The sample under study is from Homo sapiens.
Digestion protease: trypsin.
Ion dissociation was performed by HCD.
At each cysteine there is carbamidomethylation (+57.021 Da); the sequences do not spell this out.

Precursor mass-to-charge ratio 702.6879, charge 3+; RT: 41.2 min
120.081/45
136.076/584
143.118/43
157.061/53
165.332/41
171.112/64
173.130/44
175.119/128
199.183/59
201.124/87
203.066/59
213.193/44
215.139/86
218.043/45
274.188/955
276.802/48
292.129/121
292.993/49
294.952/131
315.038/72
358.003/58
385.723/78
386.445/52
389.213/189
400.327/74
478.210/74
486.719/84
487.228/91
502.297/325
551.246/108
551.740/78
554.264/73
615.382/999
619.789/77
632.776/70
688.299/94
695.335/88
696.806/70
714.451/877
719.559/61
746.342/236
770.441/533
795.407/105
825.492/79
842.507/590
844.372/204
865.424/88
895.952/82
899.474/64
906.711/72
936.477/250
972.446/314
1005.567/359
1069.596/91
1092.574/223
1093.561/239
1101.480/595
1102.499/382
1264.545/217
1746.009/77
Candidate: SDLERQN[Deamidated]QEYQVLLDVR - 65% or SDLERQ[Deamidated]NQEYQVLLDVR - 30%
The fragments leave the site open.
Annotated peaks (top candidate): 175.119 y1, 274.188 y2, 389.213 y3, 502.297 y4, 615.382 y5, 714.451 y6, 842.507 y7, 1005.567 y8, 895.952 y14 2+, 203.066 b2, 844.372 b7, 972.446 b8, 486.719 b8 2+, 1101.480 b9, 551.246 b9 2+, 1264.545 b10, 632.776 b10 2+, 696.806 b11 2+, 746.342 b12 2+, 825.492 y7-NH3, 478.210 b8-NH3 2+, 688.299 b11-NH3 2+, 292.129 internal YQ, 136.076 immonium Y